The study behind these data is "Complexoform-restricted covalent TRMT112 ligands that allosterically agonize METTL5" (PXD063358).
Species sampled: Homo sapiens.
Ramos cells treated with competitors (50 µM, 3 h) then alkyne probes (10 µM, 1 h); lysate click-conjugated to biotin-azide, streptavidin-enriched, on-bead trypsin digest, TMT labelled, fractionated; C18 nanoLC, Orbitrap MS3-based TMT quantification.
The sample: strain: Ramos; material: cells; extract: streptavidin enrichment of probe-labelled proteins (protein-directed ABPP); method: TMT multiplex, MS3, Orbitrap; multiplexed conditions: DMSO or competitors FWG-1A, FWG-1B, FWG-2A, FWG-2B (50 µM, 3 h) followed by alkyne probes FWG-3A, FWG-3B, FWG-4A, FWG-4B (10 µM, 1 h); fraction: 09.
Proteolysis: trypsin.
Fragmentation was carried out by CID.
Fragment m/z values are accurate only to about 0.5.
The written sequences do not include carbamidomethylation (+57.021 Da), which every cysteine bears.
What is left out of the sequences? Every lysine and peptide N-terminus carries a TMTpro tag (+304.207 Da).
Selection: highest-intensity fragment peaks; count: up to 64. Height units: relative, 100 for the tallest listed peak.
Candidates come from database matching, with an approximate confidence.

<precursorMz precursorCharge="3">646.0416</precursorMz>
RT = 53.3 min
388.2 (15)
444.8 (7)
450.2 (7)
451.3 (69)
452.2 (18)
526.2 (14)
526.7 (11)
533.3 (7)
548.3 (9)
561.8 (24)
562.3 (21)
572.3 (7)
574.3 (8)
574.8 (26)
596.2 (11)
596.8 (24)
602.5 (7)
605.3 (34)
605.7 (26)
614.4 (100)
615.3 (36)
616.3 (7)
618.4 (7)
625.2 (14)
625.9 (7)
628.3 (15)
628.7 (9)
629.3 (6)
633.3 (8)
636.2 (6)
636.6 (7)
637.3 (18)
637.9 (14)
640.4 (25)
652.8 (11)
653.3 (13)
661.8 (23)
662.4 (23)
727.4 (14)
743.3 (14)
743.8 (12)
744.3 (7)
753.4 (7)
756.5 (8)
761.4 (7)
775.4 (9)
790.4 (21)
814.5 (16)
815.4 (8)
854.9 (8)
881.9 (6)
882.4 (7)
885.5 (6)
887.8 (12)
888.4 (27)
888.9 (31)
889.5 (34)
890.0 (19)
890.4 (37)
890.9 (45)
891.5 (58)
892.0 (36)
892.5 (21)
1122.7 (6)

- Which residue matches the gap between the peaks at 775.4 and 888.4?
  Here the gap is 113.0, a match for leucine or isoleucine (L/I) with its residue mass of 113.1.

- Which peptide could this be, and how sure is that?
  RGQELYASLYK
Match confidence: 0.99
Other candidates: -

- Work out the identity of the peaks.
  {"y(1)": 451.3, "y(2)": 614.4, "y(3)": 727.4, "y(4)": 814.5, "y(5)": 885.5, "b(4)": 775.4, "b(4)^2": 388.2, "b(5)": 888.4, "b(5)^2": 444.8, "b(6)^2": 526.2, "b(7)": 1122.7, "b(7)^2": 561.8, "b(8)^2": 605.3, "b(9)^2": 661.8, "b(10)^2": 743.3, "y(7)-18^2": 572.3, "b(3)-18": 628.3, "b(9)-18^2": 652.8, "a(3)": 618.4, "y(1) 13C": 452.2, "y(2) 13C": 615.3, "y(4) 13C": 815.4}